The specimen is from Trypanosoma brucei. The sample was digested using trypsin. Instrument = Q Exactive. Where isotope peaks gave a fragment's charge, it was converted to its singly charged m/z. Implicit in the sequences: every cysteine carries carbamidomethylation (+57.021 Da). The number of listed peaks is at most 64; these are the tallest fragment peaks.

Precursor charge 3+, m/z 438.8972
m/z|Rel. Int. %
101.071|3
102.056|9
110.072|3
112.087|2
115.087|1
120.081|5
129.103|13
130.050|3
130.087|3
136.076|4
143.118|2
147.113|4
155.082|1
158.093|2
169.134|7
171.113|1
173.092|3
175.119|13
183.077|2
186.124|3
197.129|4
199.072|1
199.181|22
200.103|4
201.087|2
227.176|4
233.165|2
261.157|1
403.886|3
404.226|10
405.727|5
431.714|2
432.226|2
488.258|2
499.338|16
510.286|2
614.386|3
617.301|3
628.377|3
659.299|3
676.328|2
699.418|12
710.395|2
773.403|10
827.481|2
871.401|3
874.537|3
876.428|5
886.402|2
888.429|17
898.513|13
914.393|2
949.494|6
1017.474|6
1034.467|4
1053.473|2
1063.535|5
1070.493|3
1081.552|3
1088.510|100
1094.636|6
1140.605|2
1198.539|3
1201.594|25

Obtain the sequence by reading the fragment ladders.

Neutral precursor mass: 1313.670 Da, from m/z 438.8972 at charge 3+.

The y-ion series, read from the C-terminus, with a start of 19.018 (water plus a proton):
y1 175.119: +156.101 = R
y? 488.258: +313.139 = unidentified residues
y? 617.301: +129.043 = E
y? 773.403: +156.102 = R
y? 888.429: +115.026 = D
y? 1017.474: +129.045 = E
y? 1088.510: +71.036 = A
y? 1201.594: +113.084 = L/I
From the last y ion up to MH+: 113.08 = L/I

Result: LLAEDRE<gap 313.139>R, incomplete where a mass is shown. Leu and Ile weigh the same, so both are written L.

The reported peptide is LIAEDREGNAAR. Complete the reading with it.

GNAA accounts for the 313.139 gap (calc. 313.139).
Calculated mass 1313.669 Da; observed 1313.670 Da.

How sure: 0.99
Assigned peaks: imm E (102.056), imm R-NH3 (112.087), y1-NH3+ (158.093), AE-CO internal (173.092), y1+ (175.119), AE-H2O internal (183.077), a2+ (199.181), AE internal (201.087), b2+ (227.176), y5+ (488.258), y6+ (617.301), y7+ (773.403), y8-NH3+ (871.401), y8+ (888.429), y9+ (1017.474), y10-H2O+ (1070.493), y10+ (1088.510), y11+ (1201.594)